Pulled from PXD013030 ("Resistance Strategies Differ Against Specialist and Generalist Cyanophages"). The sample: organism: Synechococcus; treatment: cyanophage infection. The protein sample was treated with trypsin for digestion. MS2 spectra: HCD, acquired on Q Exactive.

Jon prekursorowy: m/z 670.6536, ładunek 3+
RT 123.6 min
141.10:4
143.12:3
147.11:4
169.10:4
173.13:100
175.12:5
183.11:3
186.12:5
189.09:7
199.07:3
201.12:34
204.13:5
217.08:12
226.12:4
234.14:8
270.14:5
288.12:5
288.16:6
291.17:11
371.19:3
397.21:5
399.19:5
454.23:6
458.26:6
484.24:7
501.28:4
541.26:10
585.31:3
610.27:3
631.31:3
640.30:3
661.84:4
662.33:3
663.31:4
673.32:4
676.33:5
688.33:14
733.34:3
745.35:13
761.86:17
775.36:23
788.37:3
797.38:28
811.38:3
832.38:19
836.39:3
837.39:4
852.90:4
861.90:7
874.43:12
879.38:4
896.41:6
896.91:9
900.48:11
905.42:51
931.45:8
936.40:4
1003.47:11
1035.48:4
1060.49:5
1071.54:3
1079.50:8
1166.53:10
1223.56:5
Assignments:
173.13 → a2
183.11 → b2-H2O
186.12 → y1-H2O
189.09 → internal SE-CO
199.07 → internal SE-H2O
201.12 → b2
204.13 → y1
217.08 → internal SE
270.14 → b3-H2O
288.12 → internal SEA
288.16 → b3
291.17 → y2
399.19 → b4-H2O
454.23 → y3
541.26 → y4
676.33 → y11++
688.33 → y5
733.34 → y12++
745.35 → y6
761.86 → y13++
788.37 → y14-H2O++
797.38 → y14++
832.38 → y7
852.90 → y15-H2O++
861.90 → y15++
896.41 → y16-H2O++
896.91 → y16-NH3++
905.42 → y16++
931.45 → y8
1060.49 → y9
1079.50 → b10
1223.56 → y10
Peptide call: SLSEAGNKYEVSGFSYSK[Carbamidomethyl] (confidence 65%); or SLSEAGNK[Carbamidomethyl]YEVSGFSYSK (confidence 5%); or something unlisted (confidence 30%)
The site of the modification is ambiguous.